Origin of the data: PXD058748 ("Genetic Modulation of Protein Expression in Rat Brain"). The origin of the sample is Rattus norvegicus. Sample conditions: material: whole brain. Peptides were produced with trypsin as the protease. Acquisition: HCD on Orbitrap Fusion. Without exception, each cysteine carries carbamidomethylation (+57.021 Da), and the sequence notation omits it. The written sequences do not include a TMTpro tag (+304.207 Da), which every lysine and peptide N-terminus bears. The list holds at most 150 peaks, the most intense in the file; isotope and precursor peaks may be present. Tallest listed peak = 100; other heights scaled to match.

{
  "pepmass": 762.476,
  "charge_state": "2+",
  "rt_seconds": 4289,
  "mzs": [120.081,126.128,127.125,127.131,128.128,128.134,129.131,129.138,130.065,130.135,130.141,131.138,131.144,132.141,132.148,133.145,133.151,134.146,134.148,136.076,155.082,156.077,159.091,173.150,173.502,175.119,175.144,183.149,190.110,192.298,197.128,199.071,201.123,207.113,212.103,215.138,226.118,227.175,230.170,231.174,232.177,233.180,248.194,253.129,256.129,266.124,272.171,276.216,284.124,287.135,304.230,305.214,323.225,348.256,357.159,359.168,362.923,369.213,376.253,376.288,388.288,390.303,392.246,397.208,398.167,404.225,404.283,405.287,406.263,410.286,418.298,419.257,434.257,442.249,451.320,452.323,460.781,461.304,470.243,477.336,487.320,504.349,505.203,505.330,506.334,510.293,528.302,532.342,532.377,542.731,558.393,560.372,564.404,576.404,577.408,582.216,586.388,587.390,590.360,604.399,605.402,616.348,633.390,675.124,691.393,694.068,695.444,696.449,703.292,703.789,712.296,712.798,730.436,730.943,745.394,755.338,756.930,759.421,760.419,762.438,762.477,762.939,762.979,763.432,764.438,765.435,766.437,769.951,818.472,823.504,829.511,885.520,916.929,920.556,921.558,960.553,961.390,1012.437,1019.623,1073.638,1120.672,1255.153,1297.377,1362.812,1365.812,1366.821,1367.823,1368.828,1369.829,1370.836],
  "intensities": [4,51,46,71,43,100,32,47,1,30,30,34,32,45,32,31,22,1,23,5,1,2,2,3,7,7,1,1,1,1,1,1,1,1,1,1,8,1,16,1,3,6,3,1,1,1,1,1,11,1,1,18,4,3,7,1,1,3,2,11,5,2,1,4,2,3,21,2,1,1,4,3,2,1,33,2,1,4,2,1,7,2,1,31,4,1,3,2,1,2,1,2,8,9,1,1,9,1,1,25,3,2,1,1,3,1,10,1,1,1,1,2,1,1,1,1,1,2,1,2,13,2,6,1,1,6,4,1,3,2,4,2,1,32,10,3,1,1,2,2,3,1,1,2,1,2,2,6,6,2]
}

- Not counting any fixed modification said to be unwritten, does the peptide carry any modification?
  No, nothing to report.

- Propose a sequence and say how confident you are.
  VTVPQMIK, probability 99%

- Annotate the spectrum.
    126.128 reporter ion
  127.125 reporter ion
  127.131 reporter ion
  128.128 reporter ion
  128.134 reporter ion
  129.131 reporter ion
  129.138 reporter ion
  130.135 reporter ion
  130.141 reporter ion
  131.138 reporter ion
  131.144 reporter ion
  132.141 reporter ion
  132.148 reporter ion
  133.145 reporter ion
  133.151 reporter ion
  134.146 reporter ion
  134.148 reporter ion
  197.128 internal-VP
  201.123 internal-TV
  226.118 internal-PQ
  305.214 tag ion
  357.159 internal-PQM
  376.288 a(1)
  404.283 b(1)
  405.287 b(1) iso1
  451.320 y(1)
  452.323 y(1) iso1
  460.781 y(5)(2+)
  470.243 internal-PQMI
  477.336 a(2)
  487.320 b(2)-H2O
  505.330 b(2)
  506.334 b(2) iso1
  564.404 y(2)
  576.404 a(3)
  577.408 a(3) iso1
  586.388 b(3)-H2O
  587.390 b(3)-H2O iso1
  604.399 b(3)
  605.402 b(3) iso1
  695.444 y(3)
  696.449 y(3) iso1
  762.477 p(2+)
  762.979 p(2+) iso1
  823.504 y(4)
  829.511 b(5)
  920.556 y(5)
  921.558 y(5) iso1
  960.553 b(6)
  1019.623 y(6)
  1073.638 b(7)
  1120.672 y(7)

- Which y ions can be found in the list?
  y1, y2, y3, y4, y5, y6 and y7.

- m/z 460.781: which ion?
  Identity of m/z 460.781: y(5)(2+) - the last 5 residues (PQMIK), charge 2+.

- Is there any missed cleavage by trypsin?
  None present.

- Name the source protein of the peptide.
  Ras-specific guanine nucleotide-releasing factor 1 (Rasgrf1, P28818), residues 600 to 607.